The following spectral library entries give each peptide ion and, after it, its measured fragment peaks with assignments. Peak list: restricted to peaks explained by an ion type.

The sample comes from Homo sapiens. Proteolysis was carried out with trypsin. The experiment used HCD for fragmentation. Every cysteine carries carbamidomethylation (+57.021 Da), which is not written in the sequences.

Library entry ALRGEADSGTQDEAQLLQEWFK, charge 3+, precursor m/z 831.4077
101.072 : 49 imm. Q
120.081 : 36 imm. F
129.103 : 25 y1-18
130.087 : 27 y1-17
147.113 : 51 y1
200.103 : 17 int(AQ)
242.150 : 14 int(QL)
244.093 : 17 int(QD)
245.078 : 25 int(DE)
294.182 : 50 y2
371.193 : 18 int(LQE)
470.729 : 21 b10-18^2+
479.739 : 16 b10^2+
480.263 : 41 y3
527.294 : 23 b5
534.758 : 16 b11-18^2+
598.331 : 21 b6
601.276 : 24 b12^2+
609.304 : 40 y4
656.793 : 13 b13-18^2+
665.798 : 31 b13^2+
701.318 : 13 b14^2+
713.359 : 59 b7
720.336 : 23 y5-17
737.362 : 58 y5
756.340 : 13 b15-18^2+
800.391 : 32 b8
821.885 : 13 b16^2+
822.386 : 17 b16^2+ M+1
850.447 : 100 y6
857.411 : 42 b9
940.447 : 19 b10-18
958.459 : 42 b10
963.531 : 64 y7
1074.568 : 19 y8-17
1086.518 : 32 b11
1091.590 : 36 y8
1162.629 : 33 y9
1201.547 : 21 b12
1401.621 : 19 b14
1406.693 : 19 y11
Conf.: 0.99

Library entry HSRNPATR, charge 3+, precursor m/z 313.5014
70.066 : 53 imm. P
87.056 : 4 imm. N
110.072 : 100 imm. H
112.087 : 24 imm. R-17
129.113 : 2 imm. R
157.109 : 8 y1-18
158.093 : 4 y1-17
175.119 : 26 y1
225.099 : 3 b2
259.141 : 3 y2-17
276.167 : 7 y2
347.206 : 6 y3
401.220 : 11 y7^2+
444.256 : 13 y4
558.303 : 4 y5
Conf.: 0.99